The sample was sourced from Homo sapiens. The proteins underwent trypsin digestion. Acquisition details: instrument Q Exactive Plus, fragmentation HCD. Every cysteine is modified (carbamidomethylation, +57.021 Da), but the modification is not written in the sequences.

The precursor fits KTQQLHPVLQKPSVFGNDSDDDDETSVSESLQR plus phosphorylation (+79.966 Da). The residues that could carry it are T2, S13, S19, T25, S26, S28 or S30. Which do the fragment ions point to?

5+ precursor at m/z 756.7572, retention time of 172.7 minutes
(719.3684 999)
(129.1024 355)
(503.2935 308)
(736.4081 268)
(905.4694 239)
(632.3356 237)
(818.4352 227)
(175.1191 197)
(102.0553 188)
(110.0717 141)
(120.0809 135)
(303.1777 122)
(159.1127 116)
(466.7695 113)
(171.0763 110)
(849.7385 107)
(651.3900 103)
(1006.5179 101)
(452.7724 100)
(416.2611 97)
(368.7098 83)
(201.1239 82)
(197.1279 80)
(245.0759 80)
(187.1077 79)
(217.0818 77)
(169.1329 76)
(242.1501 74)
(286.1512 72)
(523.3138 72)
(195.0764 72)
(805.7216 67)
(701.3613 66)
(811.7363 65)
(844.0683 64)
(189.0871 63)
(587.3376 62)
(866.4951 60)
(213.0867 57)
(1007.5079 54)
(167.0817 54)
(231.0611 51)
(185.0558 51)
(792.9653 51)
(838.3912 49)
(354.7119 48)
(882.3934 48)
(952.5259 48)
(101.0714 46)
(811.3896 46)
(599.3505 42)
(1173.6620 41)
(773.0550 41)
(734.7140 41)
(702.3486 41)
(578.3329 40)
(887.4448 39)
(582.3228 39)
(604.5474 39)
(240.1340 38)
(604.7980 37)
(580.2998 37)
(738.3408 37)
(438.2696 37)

Looking at b14^2 at 792.9653 and b15^2 at 866.4951, the match is with S19, not with S13. Ion evidence (b21^3 at 805.7216, b22^3 at 844.0683 and y9 at 1006.5179) fits S19, not T25. With the modification on S19 there is a fit to b21^3 at 805.7216, y8 at 905.4694 and y9 at 1006.5179; with it on S26 there is not. Assigned site S19: KTQQLHPVLQKPSVFGNDS(ph)DDDDETSVSESLQR.

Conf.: 0.95
Annotation: 175.1191 = y1, 303.1777 = y2, 416.2611 = y3, 503.2935 = y4, 632.3356 = y5, 719.3684 = y6, 818.4352 = y7, 905.4694 = y8, 1006.5179 = y9, 599.3505 = b5, 736.4081 = b6, 368.7098 = b6^2, 466.7695 = b8^2, 523.3138 = b9^2, 1173.6620 = b10, 587.3376 = b10^2, 651.3900 = b11^2, 792.9653 = b14^2, 866.4951 = b15^2, 805.7216 = b21^3, 844.0683 = b22^3, 882.3934 = b23^3, 286.1512 = y2-NH3, 701.3613 = y6-H2O, 702.3486 = y6-NH3, 582.3228 = b5-NH3, 578.3329 = b10-H2O^2, 159.1127 = internal SV-CO, 169.1329 = internal PV-CO, 171.0763 = internal TS-H2O, 187.1077 = internal SV, 189.0871 = internal TS, 197.1279 = internal PV, 201.1239 = internal SL, 217.0818 = internal SE, 231.0611 = internal DD, 242.1501 = internal QL, 245.0759 = internal DE, 438.2696 = internal PVLQ, 101.0714 = immonium Q, 102.0553 = immonium E, 110.0717 = immonium H, 120.0809 = immonium F